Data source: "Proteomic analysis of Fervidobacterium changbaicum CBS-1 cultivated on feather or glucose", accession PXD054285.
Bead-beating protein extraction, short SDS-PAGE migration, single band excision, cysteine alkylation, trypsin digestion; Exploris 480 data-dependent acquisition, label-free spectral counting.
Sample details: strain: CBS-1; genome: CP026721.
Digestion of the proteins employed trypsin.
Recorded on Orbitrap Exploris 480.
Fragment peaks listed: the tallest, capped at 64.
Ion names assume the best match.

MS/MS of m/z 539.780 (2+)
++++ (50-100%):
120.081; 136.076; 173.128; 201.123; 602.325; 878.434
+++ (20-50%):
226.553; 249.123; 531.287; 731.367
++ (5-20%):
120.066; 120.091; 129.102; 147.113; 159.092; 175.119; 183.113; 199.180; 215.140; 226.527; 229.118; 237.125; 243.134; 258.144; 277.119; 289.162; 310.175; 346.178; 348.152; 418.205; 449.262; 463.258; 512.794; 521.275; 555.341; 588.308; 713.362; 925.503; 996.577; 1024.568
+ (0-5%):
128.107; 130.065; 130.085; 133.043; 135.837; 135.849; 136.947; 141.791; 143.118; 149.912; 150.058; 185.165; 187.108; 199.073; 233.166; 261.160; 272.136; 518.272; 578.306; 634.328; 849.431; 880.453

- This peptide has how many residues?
  Its length is 9 residues.

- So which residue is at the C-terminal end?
  Arginine (R).

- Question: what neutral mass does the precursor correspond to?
  By the relation M = (m/z − 1.00728) × 2, M is 1077.545 Da.

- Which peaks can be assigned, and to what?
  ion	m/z
imm F	120.081
a2	173.128
y1	175.119
b2-H2O	183.113
b2	201.123
internal IE-CO	215.140
internal LF-CO	233.166
internal IE	243.134
internal FE-CO	249.123
internal LF	261.160
y2-NH3	272.136
internal FE	277.119
y2	289.162
internal FEA	348.152
y3	418.205
y4	531.287
y5	602.325
y6-H2O	713.362
y6	731.367
y7	878.434

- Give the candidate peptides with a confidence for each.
  SLFEAIENR
Assignment confidence: very strong

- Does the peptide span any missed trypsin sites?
  Zero.